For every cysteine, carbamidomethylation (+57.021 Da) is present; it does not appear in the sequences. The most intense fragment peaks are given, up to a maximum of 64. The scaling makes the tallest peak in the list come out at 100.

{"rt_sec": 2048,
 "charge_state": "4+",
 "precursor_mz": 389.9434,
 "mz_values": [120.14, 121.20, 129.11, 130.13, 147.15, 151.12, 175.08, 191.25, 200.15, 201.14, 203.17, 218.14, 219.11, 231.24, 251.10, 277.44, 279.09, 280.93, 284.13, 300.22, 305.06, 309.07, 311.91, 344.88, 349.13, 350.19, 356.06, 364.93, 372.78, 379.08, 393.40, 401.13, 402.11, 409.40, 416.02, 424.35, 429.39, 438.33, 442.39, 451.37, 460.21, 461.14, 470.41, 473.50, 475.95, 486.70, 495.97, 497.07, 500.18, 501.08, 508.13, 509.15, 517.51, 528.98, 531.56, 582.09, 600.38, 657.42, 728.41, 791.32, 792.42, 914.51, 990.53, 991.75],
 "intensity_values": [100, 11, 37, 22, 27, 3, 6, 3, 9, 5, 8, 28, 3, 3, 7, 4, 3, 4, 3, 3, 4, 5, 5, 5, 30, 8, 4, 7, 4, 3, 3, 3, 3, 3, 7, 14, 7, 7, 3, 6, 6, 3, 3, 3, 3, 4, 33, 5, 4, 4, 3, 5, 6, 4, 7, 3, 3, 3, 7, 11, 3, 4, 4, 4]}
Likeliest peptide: AKDREQFDAFMAK (0.99)
Chemical formula: C68H105N19O21S
Explained intensity: 53%
Cleavages seen: 8 of 12
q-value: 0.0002
Observed mass: 1555.744 Da
Residues the ladder does not order: A1-K2, D3-E5, A9-F10
Labelled peaks: 120.14: imm(F), 129.11: y1-H2O, 147.15: y1, 200.15: b2, 218.14: y2, 349.13: y3, 350.19: y3 M+1, 438.33: b7^2, 495.97: b8^2, 600.38: b5, 728.41: b6, 990.53: b8

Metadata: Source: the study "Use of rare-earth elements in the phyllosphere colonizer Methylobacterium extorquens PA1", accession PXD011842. Sample species: Methylorubrum extorquens PA1. The sample: strain: PA1; material: bacterial cells; setting: in planta (Arabidopsis thaliana phyllosphere). Digestion of the proteins employed trypsin. Acquisition details: instrument Orbitrap Fusion, fragmentation HCD. Fragments were measured at unit resolution, so match them within 0.5 m/z.